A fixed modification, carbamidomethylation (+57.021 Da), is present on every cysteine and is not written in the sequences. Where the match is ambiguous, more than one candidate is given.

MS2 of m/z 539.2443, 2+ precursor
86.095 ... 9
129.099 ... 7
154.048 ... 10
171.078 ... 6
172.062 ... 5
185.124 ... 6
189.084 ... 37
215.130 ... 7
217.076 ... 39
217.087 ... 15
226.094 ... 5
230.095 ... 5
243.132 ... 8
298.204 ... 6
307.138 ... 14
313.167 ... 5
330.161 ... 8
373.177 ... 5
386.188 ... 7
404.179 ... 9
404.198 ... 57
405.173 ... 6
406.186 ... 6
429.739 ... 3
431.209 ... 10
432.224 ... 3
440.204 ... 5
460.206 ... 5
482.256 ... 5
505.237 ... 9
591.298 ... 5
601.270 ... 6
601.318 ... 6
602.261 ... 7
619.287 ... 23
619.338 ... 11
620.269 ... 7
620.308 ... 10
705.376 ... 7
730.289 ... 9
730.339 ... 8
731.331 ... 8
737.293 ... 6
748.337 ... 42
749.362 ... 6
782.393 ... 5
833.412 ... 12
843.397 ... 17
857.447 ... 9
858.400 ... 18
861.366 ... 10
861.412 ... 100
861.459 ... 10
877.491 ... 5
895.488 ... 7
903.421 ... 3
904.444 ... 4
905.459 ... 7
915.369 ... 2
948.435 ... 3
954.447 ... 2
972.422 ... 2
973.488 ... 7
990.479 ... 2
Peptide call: SELENTPCK - 99%
PTMs: only the fixed ones | Calculated mass: 1076.4808 Da | Share of listed intensity explained: 50% | Cleavages seen: 6 of 8 | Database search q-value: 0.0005 | Source protein: Isoleucine--tRNA ligase (ileS, P56456) | Species: Helicobacter pylori
Fragment ions: 861.412: y7; 404.198: y3; 748.337: y6; 189.084: a2; 619.287: y5; 843.397: y7-H2O; 307.138: y2; 431.209: y7 2+; 505.237: y4; 86.095: immonium L/I; 330.161: b3; 243.132: EL internal; 602.261: y5-NH3; 386.188: y3-H2O; 601.270: y5-H2O

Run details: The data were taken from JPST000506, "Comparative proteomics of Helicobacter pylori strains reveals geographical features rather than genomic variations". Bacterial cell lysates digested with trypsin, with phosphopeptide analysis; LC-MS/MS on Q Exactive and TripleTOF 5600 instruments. Experimental condition: organism: Helicobacter pylori. The protein sample was treated with trypsin for digestion.